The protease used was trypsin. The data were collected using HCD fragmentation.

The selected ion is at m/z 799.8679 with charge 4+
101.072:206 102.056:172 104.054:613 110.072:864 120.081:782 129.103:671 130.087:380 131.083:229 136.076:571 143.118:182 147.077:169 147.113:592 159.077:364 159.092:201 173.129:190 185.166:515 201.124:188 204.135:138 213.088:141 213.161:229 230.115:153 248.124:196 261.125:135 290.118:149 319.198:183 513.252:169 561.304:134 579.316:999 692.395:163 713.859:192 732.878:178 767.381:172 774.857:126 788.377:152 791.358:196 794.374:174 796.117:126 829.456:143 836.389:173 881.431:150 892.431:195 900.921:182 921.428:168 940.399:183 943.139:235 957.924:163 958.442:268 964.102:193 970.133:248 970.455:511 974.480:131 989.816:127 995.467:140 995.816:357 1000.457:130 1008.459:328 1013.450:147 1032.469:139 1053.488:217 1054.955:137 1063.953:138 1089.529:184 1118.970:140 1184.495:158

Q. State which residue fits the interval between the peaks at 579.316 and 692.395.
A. Gap 113.079: leucine or isoleucine (L/I), residue mass 113.084.

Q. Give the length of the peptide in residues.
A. 27 residues in total.

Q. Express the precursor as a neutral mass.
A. Evaluating 4 × (m/z − 1.00728) gives 3195.442 Da.

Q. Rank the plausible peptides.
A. {"TGMFERMSLQTDEDEHSIEMHLPYTAK": "99%"}

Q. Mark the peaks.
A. y1+ at 147.113 | y3+ at 319.198 | y5+ at 579.316 | y6+ at 692.395 | y7+ at 829.456 | y9+ at 1089.529 | y12++ at 713.859 | y16++ at 957.924 | y17++ at 1008.459 | y25+++ at 1013.450 | y26+++ at 1032.469 | b2+ at 159.077 | b3+ at 290.118 | b8+ at 940.399 | b9+ at 1053.488 | b19++ at 1118.970 | b20++ at 1184.495 | y1-H2O+ at 129.103 | y1-NH3+ at 130.087 | y2-NH3+ at 201.124 | y5-H2O+ at 561.304 | y18-NH3++ at 1063.953 | a2+ at 131.083 | internal-QT at 230.115 | internal-PY at 261.125 | imm(Q) at 101.072 | imm(E) at 102.056 | imm(M) at 104.054 | imm(H) at 110.072 | imm(F) at 120.081 | imm(Y) at 136.076

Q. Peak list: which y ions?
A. y1, y3, y5, y6, y7, y9, y12, y16, y17, y25 and y26.

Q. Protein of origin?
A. Protein MEMO1 (MEMO1, Q9Y316), residues 116 to 142.